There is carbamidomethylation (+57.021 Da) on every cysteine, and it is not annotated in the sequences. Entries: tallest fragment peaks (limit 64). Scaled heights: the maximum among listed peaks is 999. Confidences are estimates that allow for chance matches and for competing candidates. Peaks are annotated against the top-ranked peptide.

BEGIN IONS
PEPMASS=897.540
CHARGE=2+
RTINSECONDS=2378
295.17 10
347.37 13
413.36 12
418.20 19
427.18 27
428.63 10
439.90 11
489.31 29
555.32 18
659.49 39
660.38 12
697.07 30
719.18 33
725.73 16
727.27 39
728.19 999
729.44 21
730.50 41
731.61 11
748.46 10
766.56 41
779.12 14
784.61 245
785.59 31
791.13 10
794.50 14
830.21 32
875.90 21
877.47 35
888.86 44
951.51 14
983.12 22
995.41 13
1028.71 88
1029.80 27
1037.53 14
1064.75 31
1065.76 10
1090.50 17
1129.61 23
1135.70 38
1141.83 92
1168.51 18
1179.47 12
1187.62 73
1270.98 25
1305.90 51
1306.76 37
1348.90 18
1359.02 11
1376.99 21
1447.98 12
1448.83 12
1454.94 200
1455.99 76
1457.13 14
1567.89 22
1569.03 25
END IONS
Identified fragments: 489.31 -> y5, 659.49 -> y7, 660.38 -> y7 M+1, 719.18 -> y15-H2O²⁺, 728.19 -> y15²⁺, 730.50 -> y8, 731.61 -> y8 M+1, 766.56 -> b7, 784.61 -> y16²⁺, 877.47 -> b8-NH3, 888.86 -> parent-H2O²⁺, 1028.71 -> y11, 1029.80 -> y11 M+1, 1064.75 -> b10, 1065.76 -> b10 M+1, 1135.70 -> b11, 1141.83 -> y12, 1305.90 -> b13, 1306.76 -> b13 M+1, 1376.99 -> b14, 1447.98 -> b15, 1448.83 -> b15 M+1, 1454.94 -> y15, 1455.99 -> y15 M+1, 1567.89 -> y16, 1569.03 -> y16 M+1
Hits:
1. IIIPSEIQGLAGLAASLK, secure
Modifications: none
Calculated monoisotopic mass: 1793.0662 Da
Intensity explained: 78%
Bonds covered: 9 of 17
Measured neutral mass: 1793.065 Da
Stretches of unproven order: P4-E6, Q8-L10, G12-L13, S16-K18

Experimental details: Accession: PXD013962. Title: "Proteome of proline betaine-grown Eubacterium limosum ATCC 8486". This sample is of Eubacterium limosum origin. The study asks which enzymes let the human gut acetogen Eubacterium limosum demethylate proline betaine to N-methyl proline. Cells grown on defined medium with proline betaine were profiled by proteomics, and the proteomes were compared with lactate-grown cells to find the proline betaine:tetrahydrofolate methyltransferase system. Recorded for this sample: strain: ATCC 8486; material: cells; medium: defined medium with 50 mM proline betaine; treatment: growth substrate proline betaine. Proteins were cut into peptides with trypsin. The spectra were recorded on Orbitrap Fusion. Low-resolution MS/MS; allow 0.5 m/z on fragment masses.